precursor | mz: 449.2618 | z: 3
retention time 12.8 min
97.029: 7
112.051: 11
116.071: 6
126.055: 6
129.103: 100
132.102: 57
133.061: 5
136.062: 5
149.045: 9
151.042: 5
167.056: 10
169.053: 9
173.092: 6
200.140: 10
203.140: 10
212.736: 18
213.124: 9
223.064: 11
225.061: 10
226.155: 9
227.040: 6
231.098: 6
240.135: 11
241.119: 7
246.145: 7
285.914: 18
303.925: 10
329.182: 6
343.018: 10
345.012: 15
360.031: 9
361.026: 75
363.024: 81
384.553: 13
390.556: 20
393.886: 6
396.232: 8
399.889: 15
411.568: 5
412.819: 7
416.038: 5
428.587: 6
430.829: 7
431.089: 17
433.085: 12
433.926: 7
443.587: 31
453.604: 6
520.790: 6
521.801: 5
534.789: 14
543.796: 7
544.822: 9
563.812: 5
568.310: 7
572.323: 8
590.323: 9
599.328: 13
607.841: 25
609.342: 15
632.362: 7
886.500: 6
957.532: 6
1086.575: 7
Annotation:
132.102 → y1
203.140 → y2
632.362 → y6
544.822 → y10++
609.342 → y11++
329.182 → b3
521.801 → b9++
572.323 → b10++
607.841 → b11++
240.135 → b2-H2O
241.119 → b2-NH3
568.310 → b5-H2O
563.812 → b10-NH3++
599.328 → b11-NH3++
443.587 → prec-NH3+++
Rank 1: KEAKEKAKETAL, 0.99
Monoisotopic mass: 1344.7613 Da
Mass error: +1.7 ppm
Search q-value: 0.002
Organism: Homo sapiens
Measured neutral mass: 1344.764 Da
Order not fixed by the main ion series: K4-K6, A7-E9

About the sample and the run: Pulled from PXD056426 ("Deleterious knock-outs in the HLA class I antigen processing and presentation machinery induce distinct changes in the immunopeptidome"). This sample is of Homo sapiens origin. The sample: strain: HAP1; material: cultured cells; extract: HLA class I immunopeptides (W6/32 immunoprecipitation). Sample preparation did not include digestion with a protease. Fragmentation by HCD; spectra measured on Q Exactive HF.